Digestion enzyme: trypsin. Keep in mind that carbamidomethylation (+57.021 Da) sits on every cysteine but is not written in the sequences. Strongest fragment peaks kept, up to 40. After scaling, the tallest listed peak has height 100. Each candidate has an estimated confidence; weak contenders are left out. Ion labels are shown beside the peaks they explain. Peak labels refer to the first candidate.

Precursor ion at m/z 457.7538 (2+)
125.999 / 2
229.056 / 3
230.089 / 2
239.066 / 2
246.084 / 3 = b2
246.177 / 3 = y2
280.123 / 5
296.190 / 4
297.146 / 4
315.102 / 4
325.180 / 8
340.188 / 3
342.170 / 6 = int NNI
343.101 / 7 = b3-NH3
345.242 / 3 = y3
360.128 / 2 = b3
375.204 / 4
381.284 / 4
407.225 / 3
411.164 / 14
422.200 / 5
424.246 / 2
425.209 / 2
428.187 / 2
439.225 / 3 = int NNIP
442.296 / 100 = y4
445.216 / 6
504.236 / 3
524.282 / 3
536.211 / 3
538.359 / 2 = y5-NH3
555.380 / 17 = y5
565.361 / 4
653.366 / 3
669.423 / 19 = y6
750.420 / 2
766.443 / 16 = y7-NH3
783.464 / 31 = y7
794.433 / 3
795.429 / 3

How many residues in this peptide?
It contains 8 residues.

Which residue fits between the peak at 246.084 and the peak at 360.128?
The residue mass of asparagine (N) is 114.043, which matches the gap of 114.044.

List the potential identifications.
MNNIPVVK
P(correct): 0.99
Lower-ranked matches: none

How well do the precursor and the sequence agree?
Theoretical m/z 457.7600; mass error -13.6 ppm.

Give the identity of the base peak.
mz=442.296; ion=y4; description=the last 4 residues (PVVK), charge 1+